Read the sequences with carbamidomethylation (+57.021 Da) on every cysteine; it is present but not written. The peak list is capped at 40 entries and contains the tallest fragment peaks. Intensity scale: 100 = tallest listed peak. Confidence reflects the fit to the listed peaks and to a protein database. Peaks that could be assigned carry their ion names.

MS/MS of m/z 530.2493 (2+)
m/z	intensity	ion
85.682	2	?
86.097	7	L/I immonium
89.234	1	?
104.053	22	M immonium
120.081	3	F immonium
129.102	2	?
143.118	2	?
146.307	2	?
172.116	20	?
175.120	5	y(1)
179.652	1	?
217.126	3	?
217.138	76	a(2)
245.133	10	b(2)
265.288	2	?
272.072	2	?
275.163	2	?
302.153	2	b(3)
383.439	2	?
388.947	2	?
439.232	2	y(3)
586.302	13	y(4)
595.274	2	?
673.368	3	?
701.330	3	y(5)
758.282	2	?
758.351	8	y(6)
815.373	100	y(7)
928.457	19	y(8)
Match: MLGGDFTYR
Match probability: 99%
Precursor mass error: -1.4 ppm | Matched intensity: 85% | Bonds covered: 7 of 8 | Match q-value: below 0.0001 | Stretches of unproven order: T7-Y8

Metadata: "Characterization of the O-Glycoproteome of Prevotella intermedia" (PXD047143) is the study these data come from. The sample is from Prevotella intermedia ATCC 25611 = DSM 20706. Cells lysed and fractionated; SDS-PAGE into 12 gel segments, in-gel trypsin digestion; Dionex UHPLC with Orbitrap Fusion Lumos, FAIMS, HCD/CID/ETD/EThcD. The sample: strain: ATCC 25611. Proteins were subjected to digestion with trypsin. Spectra from Orbitrap Fusion Lumos.